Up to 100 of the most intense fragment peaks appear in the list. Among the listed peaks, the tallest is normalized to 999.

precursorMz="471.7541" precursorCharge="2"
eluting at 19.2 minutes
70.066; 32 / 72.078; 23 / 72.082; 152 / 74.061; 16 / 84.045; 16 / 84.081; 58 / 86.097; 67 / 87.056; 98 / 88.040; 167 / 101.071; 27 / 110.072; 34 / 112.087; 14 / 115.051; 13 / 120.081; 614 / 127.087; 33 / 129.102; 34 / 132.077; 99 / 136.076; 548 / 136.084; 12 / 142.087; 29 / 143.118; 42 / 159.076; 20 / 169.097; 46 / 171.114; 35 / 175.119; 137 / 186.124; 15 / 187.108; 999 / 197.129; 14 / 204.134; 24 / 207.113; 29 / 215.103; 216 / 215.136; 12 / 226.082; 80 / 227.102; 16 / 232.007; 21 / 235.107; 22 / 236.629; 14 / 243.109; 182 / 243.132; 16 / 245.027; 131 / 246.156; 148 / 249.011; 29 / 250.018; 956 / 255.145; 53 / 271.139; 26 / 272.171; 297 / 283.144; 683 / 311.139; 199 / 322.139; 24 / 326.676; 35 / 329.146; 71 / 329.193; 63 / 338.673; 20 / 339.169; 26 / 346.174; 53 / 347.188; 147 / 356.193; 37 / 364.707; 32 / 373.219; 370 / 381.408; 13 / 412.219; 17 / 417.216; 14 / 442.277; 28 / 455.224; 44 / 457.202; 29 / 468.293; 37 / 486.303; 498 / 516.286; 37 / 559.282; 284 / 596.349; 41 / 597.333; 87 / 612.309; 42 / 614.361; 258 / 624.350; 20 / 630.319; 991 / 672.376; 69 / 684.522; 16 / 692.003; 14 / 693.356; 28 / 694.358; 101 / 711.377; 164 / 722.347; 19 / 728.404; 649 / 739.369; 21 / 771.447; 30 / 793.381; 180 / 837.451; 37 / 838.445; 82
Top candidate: DVNQLTPR (confidence 0.99)
Modified residues: none
Precursor error: +0.6 ppm
Backbone bonds with an ion: 6 of 7
Neutral mass: 941.494 Da
Residues whose order the peaks leave open: D1-V2
Fragment ions: a2 (187.108), y6 (728.404), y4 (486.303), y3 (373.219), y2 (272.171), y5 (614.361), b2 (215.103), int(NQ) (243.109), a1 (88.040), y6-NH3 (711.377), immonium V (72.082), y1 (175.119), immonium N (87.056), y5-NH3 (597.333), b3 (329.146), immonium L/I (86.097), y2-NH3 (255.145), y5-H2O (596.349), y4-H2O (468.293), y3-NH3 (356.193), y6(2+) (364.707), immonium P (70.066), b4 (457.202), immonium Q (101.071), immonium Q-NH3 (84.045), immonium T (74.061), immonium R-NH3 (112.087)

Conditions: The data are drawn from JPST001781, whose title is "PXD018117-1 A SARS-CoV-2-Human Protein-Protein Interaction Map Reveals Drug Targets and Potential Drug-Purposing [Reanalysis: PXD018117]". Digestion was done with trypsin. Data acquired on Q Exactive Plus.